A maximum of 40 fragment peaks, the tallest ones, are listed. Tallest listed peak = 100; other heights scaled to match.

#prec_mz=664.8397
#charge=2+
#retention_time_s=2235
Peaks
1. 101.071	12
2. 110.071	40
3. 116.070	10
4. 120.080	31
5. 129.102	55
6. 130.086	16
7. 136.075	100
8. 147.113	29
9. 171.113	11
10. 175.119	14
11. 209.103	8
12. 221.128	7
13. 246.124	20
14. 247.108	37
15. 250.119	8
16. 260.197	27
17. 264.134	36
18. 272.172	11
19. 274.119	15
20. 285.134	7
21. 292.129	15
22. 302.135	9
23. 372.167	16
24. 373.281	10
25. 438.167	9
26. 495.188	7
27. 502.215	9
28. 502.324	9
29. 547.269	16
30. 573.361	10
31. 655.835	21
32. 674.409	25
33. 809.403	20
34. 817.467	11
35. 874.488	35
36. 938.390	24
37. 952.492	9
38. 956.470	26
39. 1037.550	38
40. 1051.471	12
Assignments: 101.071 -> a1 | 129.102 -> y1-H2O | 130.086 -> y1-NH3 | 136.075 -> imm Y | 147.113 -> y1 | 260.197 -> y2 | 264.134 -> a2 | 274.119 -> b2-H2O | 292.129 -> b2 | 302.135 -> int. GE[Methyl]T | 373.281 -> y3 | 438.167 -> b3-NH3 | 495.188 -> b4-NH3 | 502.324 -> y4 | 573.361 -> y5 | 655.835 -> p-H2O(2+) | 674.409 -> y6 | 817.467 -> y7 | 874.488 -> y8 | 938.390 -> b8-H2O | 1037.550 -> y9 | 1051.471 -> b9-H2O
Plausible peptides:
  QYYGE[Methyl]TAEILK: good, 90%
Chemical formula: C61H93N13O20 | Calculated mass: 1327.6660 Da | Mass error: -0.9 ppm | Share of listed intensity explained: 64% | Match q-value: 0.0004 | Residues whose order the peaks leave open: Q1-Y2

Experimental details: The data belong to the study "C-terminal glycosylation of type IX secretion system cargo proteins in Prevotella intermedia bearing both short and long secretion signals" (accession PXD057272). The biological material was derived from Prevotella intermedia ATCC 25611 = DSM 20706. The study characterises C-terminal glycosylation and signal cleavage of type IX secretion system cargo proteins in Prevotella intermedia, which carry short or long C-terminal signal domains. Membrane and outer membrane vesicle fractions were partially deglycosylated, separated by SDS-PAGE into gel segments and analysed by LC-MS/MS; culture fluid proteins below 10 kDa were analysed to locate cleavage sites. Recorded for this sample: strain: ATCC 25611; medium: brain-heart infusion and tryptic soy broth with hemin, vitamin K and cysteine; time: 24 h growth. Digestion enzyme: trypsin. Mass spectrometer: Orbitrap Fusion Lumos.